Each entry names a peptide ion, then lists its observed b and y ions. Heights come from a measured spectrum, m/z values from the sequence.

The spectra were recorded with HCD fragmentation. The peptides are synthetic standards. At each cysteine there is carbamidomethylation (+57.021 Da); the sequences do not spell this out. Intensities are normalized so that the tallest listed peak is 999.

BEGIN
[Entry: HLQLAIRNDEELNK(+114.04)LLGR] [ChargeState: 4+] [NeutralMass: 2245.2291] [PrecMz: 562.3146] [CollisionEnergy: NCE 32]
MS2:
1) 175.119 : 130 y1+
2) 232.140 : 440 y2+
3) 251.150 : 320 b2+
4) 282.169 : 20 b5++
5) 345.224 : 959 y3+
6) 350.727 : 110 y5++
7) 379.209 : 50 b3+
8) 407.748 : 60 y6++
9) 416.761 : 30 b7++
10) 458.309 : 999 y4+
11) 464.290 : 30 y7++
12) 492.293 : 50 b4+
13) 531.296 : 180 b9++
14) 563.330 : 70 b5+
15) 595.817 : 300 b10++
16) 596.983 : 150 b14+++
17) 660.339 : 959 b11++
18) 676.414 : 30 b6+
19) 700.446 : 270 y5+
20) 707.868 : 60 y11++
21) 716.881 : 410 b12++
22) 773.902 : 380 b13++
23) 785.918 : 100 y12++
24) 814.489 : 190 y6+
25) 877.979 : 60 y14++
26) 894.971 : 60 b14++
27) 934.521 : 30 y15++
28) 1061.585 : 30 b9+
29) 1319.670 : 40 b11+
END

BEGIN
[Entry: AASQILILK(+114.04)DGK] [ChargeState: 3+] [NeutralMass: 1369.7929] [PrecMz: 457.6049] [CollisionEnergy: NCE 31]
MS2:
1) 143.081 : 300 b2+
2) 147.113 : 70 y1+
3) 204.134 : 200 y2+
4) 230.114 : 40 b3+
5) 319.161 : 310 y3+
6) 337.695 : 80 y5++
7) 358.172 : 290 b4+
8) 394.237 : 40 y6++
9) 450.779 : 20 y7++
10) 471.256 : 460 b5+
11) 561.299 : 729 y4+
12) 584.340 : 220 b6+
13) 614.867 : 20 y10++
14) 674.383 : 999 y5+
15) 697.424 : 50 b7+
16) 787.467 : 699 y6+
17) 810.508 : 10 b8+
18) 900.551 : 360 y7+
19) 1013.635 : 170 y8+
END

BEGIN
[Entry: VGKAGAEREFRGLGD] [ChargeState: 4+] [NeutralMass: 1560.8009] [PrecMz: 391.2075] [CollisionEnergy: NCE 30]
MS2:
1) 134.045 : 80 y1+
2) 191.066 : 30 y2+
3) 420.227 : 10 b12+++
4) 469.244 : 40 y13+++
5) 475.246 : 20 y8++
6) 476.928 : 40 b14+++
7) 488.251 : 160 y14+++
8) 539.767 : 20 y9++
9) 575.286 : 20 y10++
10) 603.797 : 270 y11++
11) 639.315 : 999 y12++
12) 664.341 : 10 y6+
END

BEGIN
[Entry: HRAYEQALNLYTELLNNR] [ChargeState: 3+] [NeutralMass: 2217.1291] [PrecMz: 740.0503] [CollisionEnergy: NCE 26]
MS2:
1) 393.188 : 154 b6++
2) 403.205 : 230 y3+
3) 428.707 : 538 b7++
4) 485.249 : 307 b8++
5) 516.289 : 307 y4+
6) 542.270 : 999 b9++
7) 598.812 : 845 b10++
8) 629.373 : 307 y5+
9) 680.344 : 307 b11++
10) 730.868 : 538 b12++
11) 758.416 : 307 y6+
12) 795.389 : 154 b13++
13) 856.406 : 154 b7+
14) 859.463 : 768 y7+
15) 969.490 : 307 b8+
16) 1022.527 : 538 y8+
17) 1083.533 : 154 b9+
18) 1135.611 : 154 y9+
19) 1196.617 : 77 b10+
20) 1249.654 : 154 y10+
END

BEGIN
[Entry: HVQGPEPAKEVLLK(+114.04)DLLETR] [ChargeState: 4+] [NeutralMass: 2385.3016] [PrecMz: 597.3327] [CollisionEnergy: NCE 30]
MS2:
1) 175.119 : 100 y1+
2) 237.135 : 270 b2+
3) 260.137 : 50 b5++
4) 276.167 : 190 y2+
5) 316.192 : 30 y5++
6) 324.659 : 50 b6++
7) 365.193 : 90 b3+
8) 373.185 : 20 b7++
9) 405.209 : 529 y3+
10) 422.215 : 310 b4+
11) 494.775 : 220 y7++
12) 518.293 : 849 y4+
13) 537.272 : 160 b10++
14) 547.642 : 60 b14+++
15) 551.317 : 170 y8++
16) 580.340 : 110 y14+++
17) 585.984 : 160 b15+++
18) 586.807 : 290 b11++
19) 607.859 : 60 y9++
20) 623.679 : 40 b16+++
21) 631.377 : 529 y5+
22) 643.349 : 320 b12++
23) 648.310 : 529 b6+
24) 699.891 : 380 b13++
25) 717.399 : 60 y18+++
26) 746.404 : 999 y6+
27) 785.962 : 50 y12++
28) 816.400 : 160 b8+
29) 820.960 : 100 b14++
30) 870.007 : 220 y14++
31) 878.473 : 90 b15++
32) 944.495 : 40 b9+
33) 988.542 : 160 y7+
34) 1101.626 : 40 y8+
35) 1214.710 : 30 y9+
END

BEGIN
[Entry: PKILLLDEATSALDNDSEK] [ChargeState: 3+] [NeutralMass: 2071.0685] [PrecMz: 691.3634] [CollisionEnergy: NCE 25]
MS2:
1) 147.113 : 152 y1+
2) 226.155 : 174 b2+
3) 339.239 : 65 b3+
4) 397.263 : 65 b7++
5) 410.688 : 217 y7++
6) 452.323 : 109 b4+
7) 461.784 : 87 b8++
8) 489.722 : 109 y9++
9) 497.303 : 87 b9++
10) 540.246 : 130 y10++
11) 547.826 : 130 b10++
12) 565.407 : 195 b5+
13) 591.342 : 109 b11++
14) 592.257 : 195 y5+
15) 626.861 : 174 b12++
16) 678.491 : 130 b6+
17) 707.284 : 803 y6+
18) 740.917 : 65 b14++
19) 793.518 : 65 b7+
20) 820.368 : 999 y7+
21) 891.405 : 717 y8+
22) 922.561 : 87 b8+
23) 923.968 : 65 y17++
24) 978.437 : 717 y9+
25) 993.598 : 282 b9+
26) 1079.485 : 413 y10+
27) 1094.646 : 87 b10+
28) 1150.522 : 65 y11+
29) 1279.565 : 43 y12+
END

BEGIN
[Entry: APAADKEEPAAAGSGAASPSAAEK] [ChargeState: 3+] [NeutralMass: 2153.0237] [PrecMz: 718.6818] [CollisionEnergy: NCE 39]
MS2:
1) 147.113 : 150 y1+
2) 169.097 : 799 b2+
3) 240.134 : 669 b3+
4) 276.155 : 150 y2+
5) 301.661 : 50 y6++
6) 311.171 : 220 b4+
7) 345.177 : 50 y7++
8) 347.193 : 260 y3+
9) 406.693 : 60 b8++
10) 418.230 : 220 y4+
11) 426.198 : 150 b5+
12) 455.219 : 200 b9++
13) 490.738 : 280 b10++
14) 505.262 : 130 y5+
15) 526.256 : 190 b11++
16) 554.293 : 110 b6+
17) 561.775 : 40 b12++
18) 590.286 : 20 b13++
19) 602.314 : 999 y6+
20) 662.312 : 20 b15++
21) 683.336 : 100 b7+
22) 689.346 : 509 y7+
23) 736.355 : 20 y17++
24) 760.384 : 380 y8+
25) 812.378 : 350 b8+
26) 831.421 : 130 y9+
27) 888.442 : 250 y10+
28) 909.431 : 70 b9+
29) 922.437 : 20 y20++
30) 975.474 : 100 y11+
31) 980.468 : 130 b10+
32) 1032.496 : 180 y12+
33) 1051.505 : 120 b11+
34) 1103.533 : 60 y13+
35) 1122.543 : 20 b12+
END

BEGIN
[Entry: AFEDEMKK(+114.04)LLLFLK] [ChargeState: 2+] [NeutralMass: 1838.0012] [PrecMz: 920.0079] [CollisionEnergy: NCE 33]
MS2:
1) 147.113 : 539 y1+
2) 219.113 : 739 b2+
3) 260.197 : 899 y2+
4) 407.265 : 999 y3+
5) 463.182 : 240 b4+
6) 520.349 : 360 y4+
7) 592.225 : 270 b5+
8) 624.399 : 250 y9++
9) 633.433 : 350 y5+
10) 660.337 : 320 b10++
11) 790.413 : 300 b12++
12) 810.955 : 430 y12++
13) 988.655 : 679 y7+
14) 1093.498 : 280 b8+
15) 1116.750 : 360 y8+
16) 1247.791 : 430 y9+
17) 1319.666 : 270 b10+
18) 1432.750 : 450 b11+
END

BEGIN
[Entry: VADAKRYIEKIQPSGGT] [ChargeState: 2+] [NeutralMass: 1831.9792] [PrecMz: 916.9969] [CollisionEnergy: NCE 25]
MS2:
1) 418.193 : 999 y5+
2) 546.252 : 307 y6+
3) 641.373 : 38 b6+
4) 644.375 : 19 b11++
5) 659.336 : 38 y7+
6) 708.404 : 327 b12++
7) 738.912 : 19 y13++
8) 756.930 : 77 b13++
9) 774.431 : 403 y14++
10) 787.431 : 96 y8+
11) 800.446 : 192 b14++
12) 828.957 : 135 b15++
13) 831.944 : 58 y15++
14) 857.468 : 365 b16++
15) 867.463 : 38 y16++
16) 1046.563 : 135 b9+
17) 1174.658 : 154 b10+
18) 1287.742 : 327 b11+
19) 1415.801 : 596 b12+
END

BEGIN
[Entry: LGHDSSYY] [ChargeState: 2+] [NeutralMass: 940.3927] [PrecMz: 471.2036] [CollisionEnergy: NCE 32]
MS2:
1) 182.081 : 999 y1+
2) 308.172 : 110 b3+
3) 345.145 : 60 y2+
4) 423.199 : 150 b4+
5) 510.231 : 100 b5+
6) 597.263 : 290 b6+
7) 760.326 : 130 b7+
END